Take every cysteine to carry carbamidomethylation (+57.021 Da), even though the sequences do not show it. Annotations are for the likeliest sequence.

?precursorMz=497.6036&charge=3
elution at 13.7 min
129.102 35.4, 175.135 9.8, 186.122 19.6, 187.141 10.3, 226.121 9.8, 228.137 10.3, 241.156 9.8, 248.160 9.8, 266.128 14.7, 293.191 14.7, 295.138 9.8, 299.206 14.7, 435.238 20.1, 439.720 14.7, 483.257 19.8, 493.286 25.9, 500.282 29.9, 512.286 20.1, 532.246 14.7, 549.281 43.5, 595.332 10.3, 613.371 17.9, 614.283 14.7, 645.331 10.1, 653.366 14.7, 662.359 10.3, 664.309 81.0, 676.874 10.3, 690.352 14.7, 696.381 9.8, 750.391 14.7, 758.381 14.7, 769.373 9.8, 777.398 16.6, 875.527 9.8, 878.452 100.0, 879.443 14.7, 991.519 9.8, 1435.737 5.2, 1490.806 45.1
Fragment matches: 129.102 -> y1-H2O+, 186.122 -> b2+, 299.206 -> b3+, 435.238 -> y3+, 439.720 -> y7++, 483.257 -> b5-NH3+, 500.282 -> b5+, 532.246 -> y4-NH3+, 549.281 -> y4+, 613.371 -> b6+, 664.309 -> y5+, 777.398 -> y6+, 878.452 -> y7+, 991.519 -> y8+, 1490.806 -> prec+
Putative peptide: GKINSITLDNCKK
Probability: 99%
Elemental formula: C62H111N19O21S
Mass error: -2.2 ppm
Observed mass: 1489.789 Da

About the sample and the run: The sample originates from Cyprinus carpio. Conditions of this sample: material: skin mucus; treatment: non-exposed control; group: non-exposed control. The proteins were cleaved with trypsin. The experiment used TripleTOF 5600 as its mass spectrometer.